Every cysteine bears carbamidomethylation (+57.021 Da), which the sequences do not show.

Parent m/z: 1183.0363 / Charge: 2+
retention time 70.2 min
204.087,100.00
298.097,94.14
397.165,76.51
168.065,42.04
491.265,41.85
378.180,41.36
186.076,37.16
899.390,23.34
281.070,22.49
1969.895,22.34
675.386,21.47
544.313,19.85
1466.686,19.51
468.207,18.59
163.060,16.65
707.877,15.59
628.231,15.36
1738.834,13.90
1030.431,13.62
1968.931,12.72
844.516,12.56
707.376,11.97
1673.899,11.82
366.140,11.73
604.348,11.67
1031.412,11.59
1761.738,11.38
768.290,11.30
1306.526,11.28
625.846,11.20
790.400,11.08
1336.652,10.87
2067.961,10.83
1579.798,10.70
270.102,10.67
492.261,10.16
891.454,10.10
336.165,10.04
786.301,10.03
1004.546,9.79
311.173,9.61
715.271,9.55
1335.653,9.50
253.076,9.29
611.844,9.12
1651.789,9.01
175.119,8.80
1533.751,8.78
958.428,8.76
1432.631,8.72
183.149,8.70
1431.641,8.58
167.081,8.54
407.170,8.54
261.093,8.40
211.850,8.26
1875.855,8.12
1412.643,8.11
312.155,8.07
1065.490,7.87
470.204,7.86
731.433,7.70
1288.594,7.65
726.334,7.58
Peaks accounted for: 378.180 y3 +CAK, 491.265 y4 +I, 604.348 y5 +I, 675.386 y6 +A, 790.400 y7 +D, 891.454 y8 +T, 1004.546 y9 +L, 1335.653 y12 +TDD, 1466.686 y13 +M, 1579.798 y14 +L, 1968.931 y18, 2067.961 y19 +V, 298.097 b2 +CH, 397.165 b3 +V, 468.207 b4 +A, 628.231 b5 +C, 715.271 b6 +S, 786.301 b7 +A, 899.390 b8 +L, 1030.431 b9 +M, 1761.738 b16, 768.290 b7-18, 1969.895 b18-18, 270.102 a2, 1336.652 y12 13C
ID: CHVACSALMTDDLTDAIICAK - firm
Precursor mass error: -0.1 ppm
Explained intensity: 49%
Protein's organism: Ovis aries

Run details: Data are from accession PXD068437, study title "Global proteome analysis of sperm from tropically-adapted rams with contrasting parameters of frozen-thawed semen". Taxonomy: Ovis aries. Sample conditions: strain: hair sheep. Cleavage enzyme: trypsin. Instrument for these spectra: Q Exactive Plus.